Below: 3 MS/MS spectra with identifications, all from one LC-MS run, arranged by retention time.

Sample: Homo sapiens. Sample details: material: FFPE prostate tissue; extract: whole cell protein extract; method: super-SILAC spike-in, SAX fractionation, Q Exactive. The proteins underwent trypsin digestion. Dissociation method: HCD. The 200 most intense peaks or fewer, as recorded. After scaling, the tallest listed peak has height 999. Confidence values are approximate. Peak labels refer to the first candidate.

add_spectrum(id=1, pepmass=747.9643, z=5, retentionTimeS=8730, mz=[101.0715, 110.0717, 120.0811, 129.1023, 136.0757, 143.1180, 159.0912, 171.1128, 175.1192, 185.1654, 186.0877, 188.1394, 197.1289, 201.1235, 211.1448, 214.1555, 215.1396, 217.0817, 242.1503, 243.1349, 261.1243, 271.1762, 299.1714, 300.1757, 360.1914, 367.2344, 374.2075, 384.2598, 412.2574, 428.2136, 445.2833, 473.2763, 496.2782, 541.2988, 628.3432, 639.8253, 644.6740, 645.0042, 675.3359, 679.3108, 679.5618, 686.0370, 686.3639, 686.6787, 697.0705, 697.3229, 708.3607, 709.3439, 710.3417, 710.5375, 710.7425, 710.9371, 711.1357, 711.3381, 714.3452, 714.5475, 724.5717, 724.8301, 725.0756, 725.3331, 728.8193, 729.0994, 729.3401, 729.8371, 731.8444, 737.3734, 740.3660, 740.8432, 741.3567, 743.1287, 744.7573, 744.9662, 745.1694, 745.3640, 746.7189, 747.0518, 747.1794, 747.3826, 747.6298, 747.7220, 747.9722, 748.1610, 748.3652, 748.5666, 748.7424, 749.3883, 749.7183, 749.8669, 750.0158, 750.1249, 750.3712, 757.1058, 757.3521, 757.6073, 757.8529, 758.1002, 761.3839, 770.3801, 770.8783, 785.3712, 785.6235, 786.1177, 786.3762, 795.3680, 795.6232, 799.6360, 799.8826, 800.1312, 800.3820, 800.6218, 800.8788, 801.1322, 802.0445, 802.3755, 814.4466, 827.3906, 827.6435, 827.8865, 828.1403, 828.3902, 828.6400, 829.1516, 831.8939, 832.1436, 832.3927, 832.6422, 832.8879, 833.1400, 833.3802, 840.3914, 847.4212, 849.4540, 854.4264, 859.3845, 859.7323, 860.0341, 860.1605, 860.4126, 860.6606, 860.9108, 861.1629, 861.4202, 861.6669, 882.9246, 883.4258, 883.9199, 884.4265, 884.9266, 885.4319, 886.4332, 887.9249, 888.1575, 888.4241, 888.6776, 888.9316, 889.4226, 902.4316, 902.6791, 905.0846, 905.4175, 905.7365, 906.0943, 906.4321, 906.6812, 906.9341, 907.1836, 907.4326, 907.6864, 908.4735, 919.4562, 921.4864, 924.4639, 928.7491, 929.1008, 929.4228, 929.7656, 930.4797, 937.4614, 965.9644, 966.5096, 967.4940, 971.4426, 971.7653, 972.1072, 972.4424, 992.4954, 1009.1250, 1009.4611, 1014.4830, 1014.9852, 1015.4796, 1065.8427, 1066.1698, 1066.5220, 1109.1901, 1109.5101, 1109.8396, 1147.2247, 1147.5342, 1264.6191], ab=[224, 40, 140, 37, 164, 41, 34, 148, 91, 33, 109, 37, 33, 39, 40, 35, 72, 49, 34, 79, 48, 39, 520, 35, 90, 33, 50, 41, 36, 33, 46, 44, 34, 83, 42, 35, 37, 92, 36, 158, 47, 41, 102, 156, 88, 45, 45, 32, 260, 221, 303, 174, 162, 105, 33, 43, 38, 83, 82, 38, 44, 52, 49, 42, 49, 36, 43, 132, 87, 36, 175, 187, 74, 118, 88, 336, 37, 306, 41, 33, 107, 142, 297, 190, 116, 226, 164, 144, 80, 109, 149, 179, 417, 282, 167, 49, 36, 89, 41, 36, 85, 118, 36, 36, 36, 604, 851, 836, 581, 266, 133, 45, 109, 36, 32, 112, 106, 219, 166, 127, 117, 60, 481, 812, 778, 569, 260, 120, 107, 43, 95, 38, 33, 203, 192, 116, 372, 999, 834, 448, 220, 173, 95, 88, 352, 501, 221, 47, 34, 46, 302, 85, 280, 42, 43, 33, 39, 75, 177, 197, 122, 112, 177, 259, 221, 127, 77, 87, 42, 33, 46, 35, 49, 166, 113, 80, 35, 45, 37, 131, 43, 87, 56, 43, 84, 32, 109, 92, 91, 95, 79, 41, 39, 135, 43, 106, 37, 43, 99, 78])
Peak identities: 175.1192 y1; 686.6787 y19^3+; 1109.5101 y20^2+; 802.0445 y22^3+; 840.3914 y23^3+; 859.3845 y24^3+; 905.0846 y25^3+; 928.7491 y26^3+; 971.4426 y27^3+; 1009.1250 y28^3+; 1065.8427 y30^3+; 171.1128 b2; 299.1714 b3; 412.2574 b4; 541.2988 b5; 714.3452 y6-17; 992.4954 y18-17^2+; 143.1180 a2; 271.1762 a3; 384.2598 a4; 101.0715 imm Q; 110.0717 imm H; 300.1757 b3 13C; 802.3755 y22^3+ 13C; 905.4175 y25^3+ 13C; 1009.4611 y28^3+ 13C; 1066.1698 y30^3+ 13C
First choice: LGQLEGLLQAHGDEGC[+57.0215]GAC[+57.0215]GGVQEELGRLRDGVER
Chance of being right: 90%
Not ruled out: none found
Mods: carbamidomethylation on C16 and carbamidomethylation on C19
Calculated monoisotopic mass: 3734.7853 Da
Organism: Homo sapiens

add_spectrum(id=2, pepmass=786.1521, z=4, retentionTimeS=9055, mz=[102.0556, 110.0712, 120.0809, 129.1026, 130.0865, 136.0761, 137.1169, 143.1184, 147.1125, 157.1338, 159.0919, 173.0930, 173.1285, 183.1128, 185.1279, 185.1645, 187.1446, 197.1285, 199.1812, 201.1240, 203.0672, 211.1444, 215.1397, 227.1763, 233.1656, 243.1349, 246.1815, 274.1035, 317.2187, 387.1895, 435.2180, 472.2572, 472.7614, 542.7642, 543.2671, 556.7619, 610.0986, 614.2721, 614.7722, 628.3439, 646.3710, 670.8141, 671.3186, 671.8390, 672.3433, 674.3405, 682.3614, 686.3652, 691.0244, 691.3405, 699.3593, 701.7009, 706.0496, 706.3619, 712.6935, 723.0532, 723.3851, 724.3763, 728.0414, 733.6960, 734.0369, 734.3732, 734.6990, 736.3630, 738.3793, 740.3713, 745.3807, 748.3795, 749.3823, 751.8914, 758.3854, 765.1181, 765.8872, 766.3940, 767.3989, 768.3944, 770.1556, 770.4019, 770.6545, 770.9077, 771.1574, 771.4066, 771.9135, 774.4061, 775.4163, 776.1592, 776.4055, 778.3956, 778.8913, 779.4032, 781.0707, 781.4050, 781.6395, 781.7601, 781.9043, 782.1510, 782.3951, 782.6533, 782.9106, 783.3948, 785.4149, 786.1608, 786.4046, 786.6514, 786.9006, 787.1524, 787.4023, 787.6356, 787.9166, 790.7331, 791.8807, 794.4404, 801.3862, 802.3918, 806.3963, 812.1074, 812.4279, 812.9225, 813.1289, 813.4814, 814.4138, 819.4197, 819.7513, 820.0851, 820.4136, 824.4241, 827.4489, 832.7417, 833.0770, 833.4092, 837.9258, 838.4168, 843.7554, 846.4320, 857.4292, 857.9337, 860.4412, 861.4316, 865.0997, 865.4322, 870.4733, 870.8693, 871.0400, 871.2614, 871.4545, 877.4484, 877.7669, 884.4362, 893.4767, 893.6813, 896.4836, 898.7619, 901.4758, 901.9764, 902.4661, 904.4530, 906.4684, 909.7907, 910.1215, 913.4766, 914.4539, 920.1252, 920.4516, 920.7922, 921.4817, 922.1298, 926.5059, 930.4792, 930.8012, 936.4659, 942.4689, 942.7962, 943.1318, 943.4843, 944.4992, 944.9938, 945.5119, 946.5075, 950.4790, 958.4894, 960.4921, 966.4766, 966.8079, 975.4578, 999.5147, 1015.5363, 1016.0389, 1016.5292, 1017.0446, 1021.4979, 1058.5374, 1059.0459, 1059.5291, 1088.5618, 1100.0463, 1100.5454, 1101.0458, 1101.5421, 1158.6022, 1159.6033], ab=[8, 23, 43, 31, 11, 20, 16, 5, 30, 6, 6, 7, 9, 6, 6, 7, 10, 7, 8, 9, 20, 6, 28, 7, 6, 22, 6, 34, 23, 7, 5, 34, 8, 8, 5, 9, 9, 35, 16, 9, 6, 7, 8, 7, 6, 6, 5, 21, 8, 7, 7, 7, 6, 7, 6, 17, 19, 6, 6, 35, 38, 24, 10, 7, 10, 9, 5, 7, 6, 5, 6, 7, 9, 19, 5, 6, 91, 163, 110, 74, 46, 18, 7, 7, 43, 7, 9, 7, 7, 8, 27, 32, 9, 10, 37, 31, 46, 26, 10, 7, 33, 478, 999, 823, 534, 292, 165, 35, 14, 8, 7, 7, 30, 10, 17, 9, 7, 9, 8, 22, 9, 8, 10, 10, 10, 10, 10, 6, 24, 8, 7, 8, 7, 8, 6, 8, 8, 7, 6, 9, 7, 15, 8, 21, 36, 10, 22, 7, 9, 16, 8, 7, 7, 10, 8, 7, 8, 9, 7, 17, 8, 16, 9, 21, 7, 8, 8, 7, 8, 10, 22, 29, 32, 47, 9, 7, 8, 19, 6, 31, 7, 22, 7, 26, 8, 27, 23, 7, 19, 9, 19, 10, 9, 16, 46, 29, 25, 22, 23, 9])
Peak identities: 147.1125 y1; 246.1815 y2; 317.2187 y3; 646.3710 y6; 775.4163 y7; 472.2572 y9^2+; 901.4758 y16^2+; 1015.5363 y18^2+; 723.0532 y19^3+; 781.0707 y21^3+; 819.4197 y22^3+; 749.3823 y27^4+; 686.3652 b6; 801.3862 b7; 975.4578 b9; 556.7619 b10^2+; 614.2721 b11^2+; 670.8141 b12^2+; 857.4292 b15^2+; 1100.0463 b19^2+; 733.6960 b19^3+; 832.7417 b22^3+; 942.4689 b25^3+; 129.1026 y1-18; 130.0865 y1-17; 758.3854 y7-17; 706.3619 y13-17^2+; 791.8807 b14-18^2+; 233.1656 a2; 770.1556 prec-64^4+; 781.6395 prec-18^4+; 781.9043 prec-17^4+; 387.1895 int(TDAV); 102.0556 imm E; 110.0712 imm H; 120.0809 imm F; 472.7614 y9^2+ 13C; 614.7722 b11^2+ 13C; 671.3186 b12^2+ 13C; 723.3851 y19^3+ 13C; 734.0369 b19^3+ 13C; 734.3732 b19^3+ 13C2; 770.4019 prec-64^4+ 13C; 770.6545 prec-64^4+ 13C2; 770.9077 prec-64^4+ 13C3; 781.4050 y21^3+ 13C; 782.1510 prec-17^4+ 13C; 782.3951 prec-17^4+ 13C2; 802.3918 b7 13C; 819.7513 y22^3+ 13C; 820.0851 y22^3+ 13C2; 820.4136 y22^3+ 13C3; 857.9337 b15^2+ 13C; 901.9764 y16^2+ 13C; 942.7962 b25^3+ 13C; 943.1318 b25^3+ 13C2; 1016.0389 y18^2+ 13C; 1100.5454 b19^2+ 13C; 1101.0458 b19^2+ 13C2; 1101.5421 b19^2+ 13C3
First choice: FLRPGDDSSHDLM[+15.9949]LLRLSEPAELTDAVK
Chance of being right: 90%
Not ruled out: none found
Mods: oxidation on M13
Calculated monoisotopic mass: 3140.5812 Da
Organism: Homo sapiens

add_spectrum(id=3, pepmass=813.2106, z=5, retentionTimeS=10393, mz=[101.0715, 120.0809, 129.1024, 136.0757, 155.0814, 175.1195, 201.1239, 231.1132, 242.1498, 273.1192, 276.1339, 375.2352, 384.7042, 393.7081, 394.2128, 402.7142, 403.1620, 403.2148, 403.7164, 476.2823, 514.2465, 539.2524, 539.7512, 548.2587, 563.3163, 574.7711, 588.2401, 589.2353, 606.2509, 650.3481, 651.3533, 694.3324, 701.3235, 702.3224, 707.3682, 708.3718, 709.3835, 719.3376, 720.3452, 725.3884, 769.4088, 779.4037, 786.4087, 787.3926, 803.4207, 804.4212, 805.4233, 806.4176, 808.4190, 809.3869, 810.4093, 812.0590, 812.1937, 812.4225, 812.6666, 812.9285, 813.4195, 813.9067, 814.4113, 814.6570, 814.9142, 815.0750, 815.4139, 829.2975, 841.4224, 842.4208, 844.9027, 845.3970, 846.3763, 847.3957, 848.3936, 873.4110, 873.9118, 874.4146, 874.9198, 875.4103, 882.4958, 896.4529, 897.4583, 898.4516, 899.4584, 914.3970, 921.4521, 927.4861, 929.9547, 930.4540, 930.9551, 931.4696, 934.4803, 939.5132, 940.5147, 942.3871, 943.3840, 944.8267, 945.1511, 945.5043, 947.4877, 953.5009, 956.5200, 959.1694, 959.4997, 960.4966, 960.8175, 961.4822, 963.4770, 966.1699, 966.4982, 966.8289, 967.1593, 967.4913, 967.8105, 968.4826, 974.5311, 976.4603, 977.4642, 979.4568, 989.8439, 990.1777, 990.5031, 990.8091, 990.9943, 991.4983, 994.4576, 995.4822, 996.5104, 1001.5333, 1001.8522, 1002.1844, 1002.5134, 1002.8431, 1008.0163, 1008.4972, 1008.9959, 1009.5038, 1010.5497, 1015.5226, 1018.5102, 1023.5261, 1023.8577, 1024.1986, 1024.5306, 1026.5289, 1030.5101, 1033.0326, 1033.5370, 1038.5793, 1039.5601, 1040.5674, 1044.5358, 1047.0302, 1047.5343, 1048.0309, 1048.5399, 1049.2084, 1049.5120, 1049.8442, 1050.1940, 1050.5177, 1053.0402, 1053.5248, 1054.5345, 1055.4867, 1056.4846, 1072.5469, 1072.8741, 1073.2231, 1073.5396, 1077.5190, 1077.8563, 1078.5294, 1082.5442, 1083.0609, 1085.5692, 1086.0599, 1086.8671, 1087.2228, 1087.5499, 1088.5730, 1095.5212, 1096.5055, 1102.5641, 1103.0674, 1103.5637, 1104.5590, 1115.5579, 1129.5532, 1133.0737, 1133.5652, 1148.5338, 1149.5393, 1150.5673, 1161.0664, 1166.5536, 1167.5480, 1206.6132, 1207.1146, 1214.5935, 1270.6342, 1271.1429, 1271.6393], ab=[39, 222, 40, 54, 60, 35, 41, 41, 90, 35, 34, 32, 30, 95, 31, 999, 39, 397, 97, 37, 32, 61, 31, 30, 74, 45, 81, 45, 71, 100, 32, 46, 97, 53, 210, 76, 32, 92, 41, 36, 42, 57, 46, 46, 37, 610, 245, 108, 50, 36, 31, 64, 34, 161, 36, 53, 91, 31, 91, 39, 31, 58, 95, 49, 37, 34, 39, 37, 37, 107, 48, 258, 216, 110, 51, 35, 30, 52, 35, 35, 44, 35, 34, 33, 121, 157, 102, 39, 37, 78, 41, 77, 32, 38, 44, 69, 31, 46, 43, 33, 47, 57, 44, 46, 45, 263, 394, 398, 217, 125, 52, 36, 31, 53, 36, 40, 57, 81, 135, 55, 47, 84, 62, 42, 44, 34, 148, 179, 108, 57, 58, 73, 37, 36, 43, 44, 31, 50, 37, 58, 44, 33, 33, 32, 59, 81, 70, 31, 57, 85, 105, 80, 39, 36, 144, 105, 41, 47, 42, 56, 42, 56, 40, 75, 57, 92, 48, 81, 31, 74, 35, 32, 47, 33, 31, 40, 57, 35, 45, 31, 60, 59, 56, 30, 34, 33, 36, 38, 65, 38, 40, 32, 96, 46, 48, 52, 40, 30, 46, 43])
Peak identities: 175.1195 y1; 375.2352 y3; 476.2823 y4; 563.3163 y5; 650.3481 y6; 707.3682 y7; 804.4212 y8; 402.7142 y8^2+; 974.5311 y10; 694.3324 y13^2+; 787.3926 y15^2+; 844.9027 y16^2+; 873.4110 y17^2+; 929.9547 y18^2+; 966.1699 y28^3+; 989.8439 y29^3+; 1023.5261 y30^3+; 1072.5469 y31^3+; 606.2509 b6; 719.3376 b7; 847.3957 b8; 994.4576 b9; 1095.5212 b10; 1166.5536 b11; 1053.0402 b20^2+; 1102.5641 b21^2+; 1086.8671 b31^3+; 786.4087 y8-18; 393.7081 y8-18^2+; 956.5200 y10-18; 1085.5692 y11-18; 921.4521 y18-17^2+; 403.1620 b4-18; 588.2401 b6-18; 589.2353 b6-17; 701.3235 b7-18; 976.4603 b9-18; 1148.5338 b11-18; 1015.5226 b19-18^2+; 155.0814 int(PG); 201.1239 int(LS); 242.1498 int(QI); 273.1192 int(SGQ); 276.1339 int(QF); 101.0715 imm Q; 120.0809 imm F; 394.2128 y8-18^2+ 13C; 403.2148 y8^2+ 13C; 403.7164 y8^2+ 13C2; 651.3533 y6 13C; 702.3224 b7-18 13C; 708.3718 y7 13C; 720.3452 b7 13C; 805.4233 y8 13C; 845.3970 y16^2+ 13C; 848.3936 b8 13C; 873.9118 y17^2+ 13C; 874.4146 y17^2+ 13C2; 874.9198 y17^2+ 13C3; 930.4540 y18^2+ 13C; 930.9551 y18^2+ 13C2; 966.4982 y28^3+ 13C; 966.8289 y28^3+ 13C2; 967.1593 y28^3+ 13C3; 977.4642 b9-18 13C; 990.1777 y29^3+ 13C; 1023.8577 y30^3+ 13C; 1024.1986 y30^3+ 13C2; 1024.5306 y30^3+ 13C3; 1072.8741 y31^3+ 13C; 1103.0674 b21^2+ 13C; 1103.5637 b21^2+ 13C2; 1149.5393 b11-18 13C; 1167.5480 b11 13C
First choice: EGFSGQIQFTAPLSDKVELGVIGDSVHM[+15.9949]EGLPGSSTSIR
Chance of being right: 99%
Not ruled out: none found
Mods: oxidation on M28
Calculated monoisotopic mass: 4061.0052 Da
Organism: Homo sapiens